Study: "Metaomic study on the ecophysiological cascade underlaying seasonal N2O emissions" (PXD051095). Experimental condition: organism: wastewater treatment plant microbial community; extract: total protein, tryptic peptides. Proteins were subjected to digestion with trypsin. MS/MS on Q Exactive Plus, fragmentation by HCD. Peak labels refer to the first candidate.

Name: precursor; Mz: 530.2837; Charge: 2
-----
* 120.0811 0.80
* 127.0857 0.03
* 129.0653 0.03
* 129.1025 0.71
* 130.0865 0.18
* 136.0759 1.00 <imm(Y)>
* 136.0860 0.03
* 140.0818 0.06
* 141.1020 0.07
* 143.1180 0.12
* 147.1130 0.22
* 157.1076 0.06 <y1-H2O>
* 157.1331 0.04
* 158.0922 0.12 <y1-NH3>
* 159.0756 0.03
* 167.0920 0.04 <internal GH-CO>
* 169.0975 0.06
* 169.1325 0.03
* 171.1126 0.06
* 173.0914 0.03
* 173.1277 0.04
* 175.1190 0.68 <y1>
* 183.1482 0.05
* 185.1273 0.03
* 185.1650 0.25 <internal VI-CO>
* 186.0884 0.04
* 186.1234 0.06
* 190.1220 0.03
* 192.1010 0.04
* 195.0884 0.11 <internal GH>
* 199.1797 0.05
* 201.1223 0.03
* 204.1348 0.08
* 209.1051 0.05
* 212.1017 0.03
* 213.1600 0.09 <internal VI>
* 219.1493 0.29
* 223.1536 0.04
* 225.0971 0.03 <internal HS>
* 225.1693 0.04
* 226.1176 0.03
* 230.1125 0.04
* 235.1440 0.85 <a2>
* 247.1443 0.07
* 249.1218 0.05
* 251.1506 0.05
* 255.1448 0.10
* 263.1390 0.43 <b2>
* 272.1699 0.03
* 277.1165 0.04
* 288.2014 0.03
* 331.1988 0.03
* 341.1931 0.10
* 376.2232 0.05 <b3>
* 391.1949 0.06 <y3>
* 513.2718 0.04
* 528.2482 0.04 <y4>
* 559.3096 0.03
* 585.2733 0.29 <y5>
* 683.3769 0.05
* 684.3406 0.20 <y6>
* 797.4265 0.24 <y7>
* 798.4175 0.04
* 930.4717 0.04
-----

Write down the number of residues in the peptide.
Number of residues: 9.

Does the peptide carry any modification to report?
No.

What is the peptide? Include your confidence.
YVIVGHSER (high)

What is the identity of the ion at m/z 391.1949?
mz=391.1949; ion=y3; description=the last 3 residues (SER), charge 1+

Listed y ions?
y1, y3, y4, y5, y6 and y7.